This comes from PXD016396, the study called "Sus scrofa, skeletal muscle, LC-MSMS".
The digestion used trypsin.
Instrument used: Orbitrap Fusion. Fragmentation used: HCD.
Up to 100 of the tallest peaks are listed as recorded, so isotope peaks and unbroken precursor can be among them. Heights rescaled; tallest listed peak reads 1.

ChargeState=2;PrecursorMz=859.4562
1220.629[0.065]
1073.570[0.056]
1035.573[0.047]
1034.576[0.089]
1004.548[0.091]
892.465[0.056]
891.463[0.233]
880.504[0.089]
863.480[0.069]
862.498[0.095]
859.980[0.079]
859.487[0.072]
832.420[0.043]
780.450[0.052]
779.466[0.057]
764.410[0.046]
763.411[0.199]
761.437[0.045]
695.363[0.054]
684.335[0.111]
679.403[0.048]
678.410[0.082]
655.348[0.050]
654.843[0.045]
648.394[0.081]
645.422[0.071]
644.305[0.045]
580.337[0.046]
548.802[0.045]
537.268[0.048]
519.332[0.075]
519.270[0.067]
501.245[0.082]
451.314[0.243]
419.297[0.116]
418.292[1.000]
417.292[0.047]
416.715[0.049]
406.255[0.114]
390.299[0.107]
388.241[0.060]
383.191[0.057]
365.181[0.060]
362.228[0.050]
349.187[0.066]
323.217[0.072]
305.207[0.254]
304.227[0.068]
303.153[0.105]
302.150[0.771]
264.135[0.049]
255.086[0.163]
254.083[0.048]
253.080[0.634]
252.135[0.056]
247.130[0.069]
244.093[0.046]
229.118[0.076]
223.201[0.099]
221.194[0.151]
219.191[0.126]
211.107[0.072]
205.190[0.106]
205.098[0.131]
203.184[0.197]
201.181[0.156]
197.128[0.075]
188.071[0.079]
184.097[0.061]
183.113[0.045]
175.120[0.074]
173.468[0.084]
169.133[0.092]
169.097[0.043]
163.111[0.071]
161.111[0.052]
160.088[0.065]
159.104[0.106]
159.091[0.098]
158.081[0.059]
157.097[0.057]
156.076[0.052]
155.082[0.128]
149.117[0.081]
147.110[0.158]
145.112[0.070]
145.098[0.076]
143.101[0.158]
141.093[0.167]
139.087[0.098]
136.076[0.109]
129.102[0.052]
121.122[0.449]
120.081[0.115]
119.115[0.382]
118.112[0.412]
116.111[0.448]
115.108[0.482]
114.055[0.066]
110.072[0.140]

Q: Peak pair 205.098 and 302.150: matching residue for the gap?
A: A residue mass of 97.053, that of proline (P), matches the observed gap of 97.052.

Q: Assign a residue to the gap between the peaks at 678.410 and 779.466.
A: It works out to 101.056, which fits threonine (T) (residue mass 101.048).

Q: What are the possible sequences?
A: [iTRAQ8plex]-LPYTTPGPPSTPW
Estimated probability: 99%

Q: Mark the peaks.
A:
m/z 205.098: y1
m/z 302.150: y2
m/z 684.335: y6
m/z 418.292: b1
m/z 678.410: b3
m/z 779.466: b4
m/z 880.504: b5
m/z 1034.576: b7
m/z 761.437: b4-H2O
m/z 862.498: b5-H2O
m/z 390.299: a1
m/z 252.135: int PGP
m/z 349.187: int PGPP
m/z 383.191: int PPST
m/z 537.268: int PGPPST
m/z 136.076: imm(Y)
m/z 159.091: imm(W)
m/z 115.108: tag reporter
m/z 116.111: tag reporter
m/z 118.112: tag reporter
m/z 119.115: tag reporter
m/z 121.122: tag reporter
m/z 303.153: y2 isotope
m/z 419.297: b1 isotope
m/z 1035.573: b7 isotope

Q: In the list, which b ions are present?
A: b1, b3, b4, b5 and b7.